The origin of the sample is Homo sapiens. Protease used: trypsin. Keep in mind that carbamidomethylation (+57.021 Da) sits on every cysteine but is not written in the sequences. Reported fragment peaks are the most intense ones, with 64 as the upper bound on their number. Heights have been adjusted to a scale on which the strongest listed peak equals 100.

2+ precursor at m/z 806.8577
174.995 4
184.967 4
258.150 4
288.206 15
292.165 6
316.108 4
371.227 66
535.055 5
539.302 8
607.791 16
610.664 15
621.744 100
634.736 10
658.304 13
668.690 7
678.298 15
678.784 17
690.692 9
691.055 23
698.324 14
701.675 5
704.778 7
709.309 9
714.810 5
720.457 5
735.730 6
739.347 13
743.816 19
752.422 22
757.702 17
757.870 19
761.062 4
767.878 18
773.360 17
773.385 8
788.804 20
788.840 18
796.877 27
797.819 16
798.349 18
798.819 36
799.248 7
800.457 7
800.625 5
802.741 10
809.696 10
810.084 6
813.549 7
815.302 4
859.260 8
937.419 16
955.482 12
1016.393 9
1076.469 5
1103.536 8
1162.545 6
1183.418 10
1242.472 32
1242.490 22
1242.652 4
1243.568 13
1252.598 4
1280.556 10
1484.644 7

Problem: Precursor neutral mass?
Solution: Computed: 1611.701 Da. Method: (m/z − 1.00728) × 2.

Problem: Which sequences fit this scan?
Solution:
  KELPEY[Phospho]Y[Phospho]ELIR | good

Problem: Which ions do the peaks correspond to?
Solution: 258.150 b2, 288.206 y2, 371.227 b3, 621.744 y8²⁺, 678.298 y9²⁺, 757.870 parent-H3PO4²⁺, 773.360 y5, 798.349 parent-NH3²⁺, 1016.393 y6, 1242.490 y8

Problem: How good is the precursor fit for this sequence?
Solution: Taking 806.8566 as the calculated m/z, the error equals +1.3 ppm.

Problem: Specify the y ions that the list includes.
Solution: y2, y5, y6, y8 and y9.